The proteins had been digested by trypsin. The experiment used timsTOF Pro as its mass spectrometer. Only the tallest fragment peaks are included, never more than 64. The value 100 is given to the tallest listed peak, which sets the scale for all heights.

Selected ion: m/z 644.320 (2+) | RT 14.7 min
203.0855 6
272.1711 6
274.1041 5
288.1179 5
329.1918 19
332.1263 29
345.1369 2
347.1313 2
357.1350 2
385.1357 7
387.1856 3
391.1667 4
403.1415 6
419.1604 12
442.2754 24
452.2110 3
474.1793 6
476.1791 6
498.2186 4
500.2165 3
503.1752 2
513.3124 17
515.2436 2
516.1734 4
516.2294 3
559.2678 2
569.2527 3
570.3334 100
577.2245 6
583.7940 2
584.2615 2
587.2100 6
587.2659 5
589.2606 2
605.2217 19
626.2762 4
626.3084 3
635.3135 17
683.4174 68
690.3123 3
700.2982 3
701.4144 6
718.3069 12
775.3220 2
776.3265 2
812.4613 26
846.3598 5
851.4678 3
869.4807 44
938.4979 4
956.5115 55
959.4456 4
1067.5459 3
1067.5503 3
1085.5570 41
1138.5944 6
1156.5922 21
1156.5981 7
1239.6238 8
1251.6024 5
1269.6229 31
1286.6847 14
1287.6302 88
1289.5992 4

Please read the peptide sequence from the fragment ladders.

Converting the precursor at m/z 644.320 (2+) to neutral mass gives 1286.625 Da.

y series, C-terminal end first, starting from the mass of water plus a proton (19.018):
y2 272.1711: +253.1533 = a gap (could be P + R, in either order)
y3 329.1918: +57.0207 = G
y4 442.2754: +113.0836 = L/I
y5 513.3124: +71.0370 = A
y6 570.3334: +57.0210 = G
y7 683.4174: +113.0840 = L/I
y8 812.4613: +129.0439 = E
y9 869.4807: +57.0194 = G
y10 956.5115: +87.0308 = S
y11 1085.5570: +129.0455 = E
y12 1156.5981: +71.0411 = A
Step from the final y ion to the whole peptide (MH+): 131.03 = M

b fragments, read from the N-terminus, starting with one proton (1.007):
b2 203.0855: +202.0782 = a gap (could be A + M, or D + S, or T + T, in either order)
b3 332.1263: +129.0408 = E
b4 419.1604: +87.0341 = S
b5 476.1791: +57.0187 = G
b6 605.2217: +129.0426 = E
b7 718.3069: +113.0852 = L/I
b8 775.3220: +57.0151 = G
b9 846.3598: +71.0378 = A
b10 959.4456: +113.0858 = L/I
The last b ion falls 310.18 short of MH+ minus water, which corresponds to a gap that this step does not resolve

Combined: MAESGELGALG[253.1533]. These steps give only the mass of each gap. Any L could be I.

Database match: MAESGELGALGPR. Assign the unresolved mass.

253.1533 Da is PR, whose residues add up to 253.154.
The peptide's calculated mass is 1286.629 Da.

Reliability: almost certain
Labelled peaks: 203.09 [b2] | 272.17 [y2] | 274.10 [int(ESG)] | 288.12 [int(AES)] | 329.19 [y3] | 332.13 [b3] | 345.14 [int(AESG)] | 387.19 [int(SGEL)] | 403.14 [int(ESGE)] | 419.16 [b4] | 442.28 [y4] | 476.18 [b5] | 513.31 [y5] | 570.33 [y6] | 577.22 [a6] | 587.21 [b6-H2O] | 605.22 [b6] | 635.31 [prec-H2O++] | 683.42 [y7] | 690.31 [a7] | 700.30 [b7-H2O] | 718.31 [b7] | 775.32 [b8] | 812.46 [y8] | 846.36 [b9] | 851.47 [y9-H2O] | 869.48 [y9] | 938.50 [y10-H2O] | 956.51 [y10] | 959.45 [b10] | 1067.55 [y11-H2O] | 1085.56 [y11] | 1156.60 [y12] | 1287.63 [prec]